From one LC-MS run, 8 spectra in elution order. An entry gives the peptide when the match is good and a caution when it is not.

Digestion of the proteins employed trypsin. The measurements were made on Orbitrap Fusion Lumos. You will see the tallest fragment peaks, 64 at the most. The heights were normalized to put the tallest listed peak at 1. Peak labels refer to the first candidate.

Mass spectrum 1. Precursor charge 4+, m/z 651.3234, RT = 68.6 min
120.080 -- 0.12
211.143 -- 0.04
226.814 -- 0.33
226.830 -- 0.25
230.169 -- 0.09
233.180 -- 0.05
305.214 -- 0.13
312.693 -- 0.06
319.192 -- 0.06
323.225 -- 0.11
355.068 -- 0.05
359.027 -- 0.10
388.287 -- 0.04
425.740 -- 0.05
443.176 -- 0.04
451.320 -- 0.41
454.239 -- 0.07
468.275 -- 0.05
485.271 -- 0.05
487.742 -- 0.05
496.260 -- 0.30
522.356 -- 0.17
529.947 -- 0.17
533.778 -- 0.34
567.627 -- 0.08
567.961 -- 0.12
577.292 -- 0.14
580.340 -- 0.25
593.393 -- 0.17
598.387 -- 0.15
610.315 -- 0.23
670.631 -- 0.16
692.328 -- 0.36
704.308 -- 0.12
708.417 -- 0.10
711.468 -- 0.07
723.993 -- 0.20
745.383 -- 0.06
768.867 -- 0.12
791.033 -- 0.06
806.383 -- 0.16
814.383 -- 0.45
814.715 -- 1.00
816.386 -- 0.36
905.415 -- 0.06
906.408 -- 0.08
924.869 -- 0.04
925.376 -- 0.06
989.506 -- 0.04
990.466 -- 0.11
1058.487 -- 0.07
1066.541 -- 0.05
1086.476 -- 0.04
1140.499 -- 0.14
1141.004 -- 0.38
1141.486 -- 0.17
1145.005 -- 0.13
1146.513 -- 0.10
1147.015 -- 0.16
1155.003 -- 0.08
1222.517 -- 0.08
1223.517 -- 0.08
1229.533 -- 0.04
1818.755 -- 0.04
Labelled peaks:
| m/z | ion |
|---|---|
| 120.080 | imm. F |
| 305.214 | intact tag |
| 312.693 | b2^2 |
| 425.740 | b4^2 |
| 443.176 | int. PETD |
| 451.320 | y1 |
| 468.275 | b1 |
| 487.742 | y6-NH3^2 |
| 496.260 | y6^2 |
| 522.356 | y2 |
| 533.778 | b6^2 |
| 593.393 | y3 |
| 610.315 | y8^2 |
| 692.328 | b9^2 |
| 768.867 | y11^2 |
| 806.383 | b11^2 |
| 1066.541 | b6 |
Peptide: (+304.21)-YRPETDMADLDNFDAAK(+304.21) and a sodium ion in place of a proton (+21.982 Da), position not fixed by the fragments
Posterior probability: 90%
Next best: n/a

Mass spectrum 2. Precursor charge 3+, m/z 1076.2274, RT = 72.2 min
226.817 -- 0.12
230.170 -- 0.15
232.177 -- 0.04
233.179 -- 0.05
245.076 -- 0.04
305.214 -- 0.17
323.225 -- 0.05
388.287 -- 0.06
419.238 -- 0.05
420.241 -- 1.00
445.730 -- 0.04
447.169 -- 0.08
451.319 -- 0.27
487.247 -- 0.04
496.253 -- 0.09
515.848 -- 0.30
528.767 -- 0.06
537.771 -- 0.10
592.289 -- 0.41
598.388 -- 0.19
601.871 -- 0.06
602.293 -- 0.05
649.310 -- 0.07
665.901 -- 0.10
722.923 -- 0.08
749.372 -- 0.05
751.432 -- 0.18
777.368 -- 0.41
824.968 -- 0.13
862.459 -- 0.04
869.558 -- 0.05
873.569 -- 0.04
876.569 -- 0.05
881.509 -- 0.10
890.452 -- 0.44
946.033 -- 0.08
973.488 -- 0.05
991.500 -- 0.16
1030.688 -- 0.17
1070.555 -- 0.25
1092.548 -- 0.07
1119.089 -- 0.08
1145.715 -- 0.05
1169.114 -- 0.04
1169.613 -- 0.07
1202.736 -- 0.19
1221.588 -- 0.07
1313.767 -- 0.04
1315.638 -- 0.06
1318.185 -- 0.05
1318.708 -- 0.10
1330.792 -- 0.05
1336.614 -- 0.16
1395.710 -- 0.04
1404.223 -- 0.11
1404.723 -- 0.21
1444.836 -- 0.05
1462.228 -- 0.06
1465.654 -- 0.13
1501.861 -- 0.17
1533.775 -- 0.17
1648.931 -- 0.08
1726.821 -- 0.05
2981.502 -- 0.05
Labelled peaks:
| m/z | ion |
|---|---|
| 245.076 | int. ED |
| 305.214 | intact tag |
| 420.241 | b1 |
| 447.169 | int. TTED |
| 451.319 | y1 |
| 515.848 | y3^2 |
| 592.289 | b3 |
| 598.388 | y2 |
| 601.871 | y5^2 |
| 649.310 | b4 |
| 665.901 | y6^2 |
| 722.923 | y7^2 |
| 749.372 | a5 |
| 751.432 | y8^2 |
| 777.368 | b5 |
| 824.968 | y9^2 |
| 862.459 | a6 |
| 881.509 | y10^2 |
| 890.452 | b6 |
| 946.033 | y11^2 |
| 973.488 | b7-H2O |
| 991.500 | b7 |
| 1030.688 | y3 |
| 1070.555 | prec-NH3^3 |
| 1092.548 | b8 |
| 1145.715 | y4 |
| 1169.114 | y15^2 |
| 1169.613 | y15^2 iso1 |
| 1202.736 | y5 |
| 1221.588 | b9 |
| 1313.767 | y6-NH3 |
| 1318.185 | y18^2 |
| 1330.792 | y6 |
| 1336.614 | b10 |
| 1395.710 | y20-NH3^2 |
| 1404.223 | y20^2 |
| 1404.723 | y20^2 iso1 |
| 1444.836 | y7 |
| 1465.654 | b11 |
| 1501.861 | y8 |
| 1648.931 | y9 |
Peptide: (+304.21)-N(+0.98)GDGQITTEDELFGNQGDK(+304.21)FK(+304.21)
Posterior probability: 99%
Next best: n/a
Mods: a TMTpro tag on the N-terminus, deamidation on N1, a TMTpro tag on K19 and a TMTpro tag on K21; Backbone bonds with an ion: 19 of 20; Order not shown by the fragments: G2-D3

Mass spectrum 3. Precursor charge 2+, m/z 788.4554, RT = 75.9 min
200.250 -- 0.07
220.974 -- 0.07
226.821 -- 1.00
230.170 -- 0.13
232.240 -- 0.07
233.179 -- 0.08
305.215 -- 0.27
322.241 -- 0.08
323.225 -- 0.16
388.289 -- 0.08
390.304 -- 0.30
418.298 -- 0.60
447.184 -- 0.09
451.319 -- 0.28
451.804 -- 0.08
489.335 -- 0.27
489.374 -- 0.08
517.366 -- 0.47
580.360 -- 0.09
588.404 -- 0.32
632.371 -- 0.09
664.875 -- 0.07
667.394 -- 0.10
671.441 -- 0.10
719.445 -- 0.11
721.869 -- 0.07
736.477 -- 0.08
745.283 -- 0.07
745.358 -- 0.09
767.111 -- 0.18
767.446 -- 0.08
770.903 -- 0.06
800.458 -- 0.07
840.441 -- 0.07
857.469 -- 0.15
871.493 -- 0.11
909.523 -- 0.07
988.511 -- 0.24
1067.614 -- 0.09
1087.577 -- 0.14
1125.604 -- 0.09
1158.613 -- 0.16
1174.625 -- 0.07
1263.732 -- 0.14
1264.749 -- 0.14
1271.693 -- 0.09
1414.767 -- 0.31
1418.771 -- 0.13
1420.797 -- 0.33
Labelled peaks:
| m/z | ion |
|---|---|
| 305.215 | intact tag |
| 390.304 | a1 |
| 418.298 | b1 |
| 451.319 | y1 |
| 489.335 | b2 |
| 580.360 | y2 |
| 588.404 | b3 |
| 667.394 | y3 |
| 719.445 | b4 |
| 840.441 | y4-NH3 |
| 857.469 | y4 |
| 909.523 | b5 |
| 988.511 | y5 |
| 1087.577 | y6 |
| 1158.613 | y7 |
Peptide: (+304.21)-IAVMW(+3.99)SEK(+304.21)
Posterior probability: 90%
Next best: n/a
Mods: a TMTpro tag on the N-terminus, oxidation to kynurenine on W5 and a TMTpro tag on K8; Backbone bonds with an ion: 7 of 7; Order not shown by the fragments: none

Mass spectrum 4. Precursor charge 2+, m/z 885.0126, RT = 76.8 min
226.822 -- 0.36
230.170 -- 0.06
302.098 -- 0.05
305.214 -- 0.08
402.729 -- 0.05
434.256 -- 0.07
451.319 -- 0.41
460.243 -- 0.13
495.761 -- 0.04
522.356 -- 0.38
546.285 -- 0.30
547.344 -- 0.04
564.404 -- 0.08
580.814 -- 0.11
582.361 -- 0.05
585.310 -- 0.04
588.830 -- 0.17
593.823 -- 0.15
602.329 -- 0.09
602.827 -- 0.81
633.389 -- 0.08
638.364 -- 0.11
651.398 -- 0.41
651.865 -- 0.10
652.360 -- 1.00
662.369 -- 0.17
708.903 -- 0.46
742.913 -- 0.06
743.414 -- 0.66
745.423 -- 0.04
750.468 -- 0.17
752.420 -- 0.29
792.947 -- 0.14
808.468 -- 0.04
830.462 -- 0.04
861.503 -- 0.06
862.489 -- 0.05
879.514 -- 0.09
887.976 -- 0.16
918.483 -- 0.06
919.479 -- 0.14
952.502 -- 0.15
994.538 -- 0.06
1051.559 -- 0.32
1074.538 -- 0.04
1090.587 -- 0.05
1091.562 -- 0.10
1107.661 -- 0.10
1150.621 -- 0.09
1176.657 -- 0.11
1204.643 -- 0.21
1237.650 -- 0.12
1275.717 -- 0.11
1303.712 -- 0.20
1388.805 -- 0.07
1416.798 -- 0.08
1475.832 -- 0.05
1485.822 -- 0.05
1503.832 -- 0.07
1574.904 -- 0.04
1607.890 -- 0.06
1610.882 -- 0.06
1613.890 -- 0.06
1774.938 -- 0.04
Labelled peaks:
| m/z | ion |
|---|---|
| 305.214 | intact tag |
| 434.256 | b1 |
| 451.319 | y1 |
| 547.344 | b2 |
| 564.404 | y2 |
| 662.369 | b3 |
| 808.468 | y4 |
| 862.489 | b5 |
| 1090.587 | b7 |
| 1107.661 | y7 |
Peptide: (+304.21)-ELN(+0.98)SIVEDLK(+304.21)
Posterior probability: 90%
Next best: n/a
Mods: a TMTpro tag on the N-terminus, deamidation on N3 and a TMTpro tag on K10; Backbone bonds with an ion: 8 of 9; Order not shown by the fragments: S4-I5

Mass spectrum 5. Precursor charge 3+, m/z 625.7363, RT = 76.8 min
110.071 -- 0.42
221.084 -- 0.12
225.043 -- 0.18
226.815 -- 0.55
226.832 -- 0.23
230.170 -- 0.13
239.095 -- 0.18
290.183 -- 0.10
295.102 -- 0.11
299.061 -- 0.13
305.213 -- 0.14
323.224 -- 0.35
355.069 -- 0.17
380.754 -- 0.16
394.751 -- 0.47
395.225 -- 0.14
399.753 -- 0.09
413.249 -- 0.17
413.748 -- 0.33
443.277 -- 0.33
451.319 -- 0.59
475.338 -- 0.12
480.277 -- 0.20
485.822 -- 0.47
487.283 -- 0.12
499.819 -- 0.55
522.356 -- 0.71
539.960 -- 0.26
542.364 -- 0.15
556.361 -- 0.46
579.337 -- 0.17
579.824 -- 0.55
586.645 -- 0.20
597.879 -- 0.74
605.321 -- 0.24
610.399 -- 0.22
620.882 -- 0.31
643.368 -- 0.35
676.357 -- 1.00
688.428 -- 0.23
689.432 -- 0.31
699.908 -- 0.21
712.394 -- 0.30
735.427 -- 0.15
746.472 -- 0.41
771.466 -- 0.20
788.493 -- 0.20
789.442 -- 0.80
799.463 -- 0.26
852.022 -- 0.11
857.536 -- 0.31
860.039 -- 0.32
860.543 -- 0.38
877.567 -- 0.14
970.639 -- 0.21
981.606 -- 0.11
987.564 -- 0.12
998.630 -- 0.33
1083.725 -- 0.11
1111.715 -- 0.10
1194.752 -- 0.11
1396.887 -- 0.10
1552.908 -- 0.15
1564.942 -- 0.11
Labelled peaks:
| m/z | ion |
|---|---|
| 305.213 | intact tag |
| 394.751 | b4^2 |
| 443.277 | b5^2 |
| 451.319 | y1 |
| 499.819 | b6^2 |
| 522.356 | y2 |
| 556.361 | b7^2 |
| 620.882 | b8^2 |
| 746.472 | y4-H2O |
| 771.466 | b4-NH3 |
| 788.493 | b4 |
| 860.543 | y5-NH3 |
| 877.567 | y5 |
| 970.639 | a6 |
| 981.606 | b6-NH3 |
| 998.630 | b6 |
| 1083.725 | a7 |
| 1111.715 | b7 |
Peptide: (+304.21)-RVVEPLIT(+27.99)LAK(+304.21)
Posterior probability: 90%
Next best: n/a
Mods: a TMTpro tag on the N-terminus, formylation on T8 and a TMTpro tag on K11; Backbone bonds with an ion: 7 of 10; Order not shown by the fragments: R1-E4

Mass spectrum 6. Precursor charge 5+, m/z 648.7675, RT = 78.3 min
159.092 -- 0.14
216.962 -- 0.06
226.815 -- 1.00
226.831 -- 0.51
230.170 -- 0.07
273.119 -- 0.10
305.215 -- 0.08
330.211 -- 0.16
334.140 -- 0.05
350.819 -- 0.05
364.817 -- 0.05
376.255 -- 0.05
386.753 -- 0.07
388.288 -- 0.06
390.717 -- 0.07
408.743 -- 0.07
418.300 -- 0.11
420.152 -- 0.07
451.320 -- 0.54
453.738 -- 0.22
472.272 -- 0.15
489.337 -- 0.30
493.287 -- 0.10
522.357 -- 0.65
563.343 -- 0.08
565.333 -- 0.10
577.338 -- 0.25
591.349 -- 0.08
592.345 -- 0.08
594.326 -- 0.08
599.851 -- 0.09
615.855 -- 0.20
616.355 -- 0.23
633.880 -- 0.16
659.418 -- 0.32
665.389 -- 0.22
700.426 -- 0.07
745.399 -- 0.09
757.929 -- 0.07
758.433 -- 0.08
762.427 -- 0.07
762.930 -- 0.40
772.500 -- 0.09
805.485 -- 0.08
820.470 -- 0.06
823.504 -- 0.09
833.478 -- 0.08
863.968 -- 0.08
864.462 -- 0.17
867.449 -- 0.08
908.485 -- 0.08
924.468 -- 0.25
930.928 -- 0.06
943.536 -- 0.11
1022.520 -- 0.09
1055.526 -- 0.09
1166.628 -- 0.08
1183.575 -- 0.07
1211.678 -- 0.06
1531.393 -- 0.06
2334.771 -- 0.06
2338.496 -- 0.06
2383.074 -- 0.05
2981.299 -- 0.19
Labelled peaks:
| m/z | ion |
|---|---|
| 273.119 | int. SGQ |
| 305.215 | intact tag |
| 330.211 | y3^2 |
| 386.753 | y4^2 |
| 418.300 | b1 |
| 451.320 | y1 |
| 472.272 | b5^2 |
| 522.357 | y2 |
| 565.333 | b2 |
| 577.338 | b7^2 |
| 615.855 | y8^2 |
| 616.355 | y8^2 iso1 |
| 633.880 | b8^2 |
| 659.418 | y3 |
| 665.389 | y9^2 |
| 757.929 | y11^2 |
| 758.433 | y11^2 iso1 |
| 762.930 | b12^2 |
| 772.500 | y4 |
| 943.536 | b5 |
Peptide: (+304.21)-IM(+15.99)IHQPLLSGGGLSGQVTDIEIHAK(+304.21) as its M+1 isotope
Posterior probability: 98%
Next best: n/a
Mods: a TMTpro tag on the N-terminus, oxidation on M2 and a TMTpro tag on K25; Backbone bonds with an ion: 13 of 24; Order not shown by the fragments: I3-Q5, P6-L7, S9-G12, L13-S14, G15-Q16, T18-E21

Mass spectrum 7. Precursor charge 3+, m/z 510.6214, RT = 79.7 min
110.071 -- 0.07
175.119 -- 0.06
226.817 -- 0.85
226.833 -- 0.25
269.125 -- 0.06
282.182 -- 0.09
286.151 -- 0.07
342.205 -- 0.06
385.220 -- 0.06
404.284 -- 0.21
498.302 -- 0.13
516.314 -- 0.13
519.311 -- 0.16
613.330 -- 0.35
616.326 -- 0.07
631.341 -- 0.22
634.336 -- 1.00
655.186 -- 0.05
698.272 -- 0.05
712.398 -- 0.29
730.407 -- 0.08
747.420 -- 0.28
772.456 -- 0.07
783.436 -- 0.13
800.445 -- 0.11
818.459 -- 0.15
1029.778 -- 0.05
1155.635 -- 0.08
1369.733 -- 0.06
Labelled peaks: no assignments
Peptide: no confident match

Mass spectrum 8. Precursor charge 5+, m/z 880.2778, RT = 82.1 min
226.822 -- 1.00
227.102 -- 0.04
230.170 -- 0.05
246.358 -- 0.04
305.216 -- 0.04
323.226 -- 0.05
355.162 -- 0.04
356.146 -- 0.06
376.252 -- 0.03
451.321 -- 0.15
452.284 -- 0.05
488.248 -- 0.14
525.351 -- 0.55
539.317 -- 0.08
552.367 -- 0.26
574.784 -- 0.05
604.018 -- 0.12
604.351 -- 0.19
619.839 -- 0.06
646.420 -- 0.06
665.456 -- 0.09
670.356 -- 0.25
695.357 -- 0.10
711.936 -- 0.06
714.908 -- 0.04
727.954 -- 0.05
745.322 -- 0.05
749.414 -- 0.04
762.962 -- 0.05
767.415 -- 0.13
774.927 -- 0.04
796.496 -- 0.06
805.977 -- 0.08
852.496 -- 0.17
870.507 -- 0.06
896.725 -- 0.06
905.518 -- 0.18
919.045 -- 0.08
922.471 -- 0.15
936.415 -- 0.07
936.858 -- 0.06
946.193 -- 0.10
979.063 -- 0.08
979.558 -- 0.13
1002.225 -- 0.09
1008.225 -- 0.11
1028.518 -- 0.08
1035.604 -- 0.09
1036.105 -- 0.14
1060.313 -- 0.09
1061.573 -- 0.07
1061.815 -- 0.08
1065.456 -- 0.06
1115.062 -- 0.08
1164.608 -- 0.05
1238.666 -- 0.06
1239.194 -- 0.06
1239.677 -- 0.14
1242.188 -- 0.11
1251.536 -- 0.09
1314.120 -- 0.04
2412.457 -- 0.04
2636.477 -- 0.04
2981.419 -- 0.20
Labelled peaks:
| m/z | ion |
|---|---|
| 305.216 | intact tag |
| 356.146 | int. PEE |
| 376.252 | b1 |
| 451.321 | y1 |
| 488.248 | y10^3 |
| 525.351 | b5^2 |
| 552.367 | y2 |
| 619.839 | y8^2 |
| 665.456 | y3 |
| 711.936 | b8^2 |
| 796.496 | y4 |
| 805.977 | b10^2 |
| 905.518 | b12^2 |
| 922.471 | y13-H2O^2 |
| 979.063 | b13^2 |
| 979.558 | b13^2 iso1 |
| 1028.518 | y15^2 |
| 1035.604 | b14^2 |
| 1036.105 | b14^2 iso1 |
| 1238.666 | y8 |
| 1239.677 | y8 iso1 |
Peptide: (+304.21)-AAGIK(+304.21)PFETSQAFLVTAHGNWVSHPEESMITK(+304.21) as its M+1 isotope
Posterior probability: 90%
Next best: n/a
Mods: a TMTpro tag on the N-terminus, a TMTpro tag on K5 and a TMTpro tag on K32; Backbone bonds with an ion: 14 of 31; Order not shown by the fragments: A2-K5, P6-E8, T9-S10, Q11-A12, V15-A17, H18-V22, S23-H24, P25-S28